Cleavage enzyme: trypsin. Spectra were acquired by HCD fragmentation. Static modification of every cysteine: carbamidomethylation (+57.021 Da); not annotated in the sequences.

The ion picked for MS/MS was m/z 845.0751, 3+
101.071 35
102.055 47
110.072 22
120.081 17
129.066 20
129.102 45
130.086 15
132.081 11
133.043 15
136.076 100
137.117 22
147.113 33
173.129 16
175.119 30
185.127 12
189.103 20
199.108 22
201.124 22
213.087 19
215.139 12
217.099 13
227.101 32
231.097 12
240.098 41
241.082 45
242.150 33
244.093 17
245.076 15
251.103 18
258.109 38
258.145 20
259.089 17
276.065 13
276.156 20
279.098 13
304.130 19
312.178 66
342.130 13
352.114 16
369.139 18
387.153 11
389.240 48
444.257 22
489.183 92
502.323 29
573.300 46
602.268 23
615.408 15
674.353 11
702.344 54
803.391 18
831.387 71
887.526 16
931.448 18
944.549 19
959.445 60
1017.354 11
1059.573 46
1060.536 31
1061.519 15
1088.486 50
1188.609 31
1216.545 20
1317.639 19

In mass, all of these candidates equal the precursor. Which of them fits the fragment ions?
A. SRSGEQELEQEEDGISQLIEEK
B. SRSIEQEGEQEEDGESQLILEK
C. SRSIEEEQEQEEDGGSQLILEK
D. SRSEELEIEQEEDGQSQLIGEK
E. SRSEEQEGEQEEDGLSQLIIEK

C fits best.

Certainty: almost certain, 99%
Peak identities:
imm(Q)	101.071
imm(E)	102.055
y1-H2O	129.102
y1-NH3	130.086
y1	147.113
y2-H2O	258.145
y2	276.156
internal EEQ-H2O	369.139
internal EEQ	387.153
y3	389.240
b4	444.257
y4	502.323
b5	573.300
y5	615.408
b6	702.344
a7	803.391
b7	831.387
y8	887.526
a8	931.448
y9	944.549
b8	959.445
y10	1059.573
b9	1088.486
y11	1188.609
b10	1216.545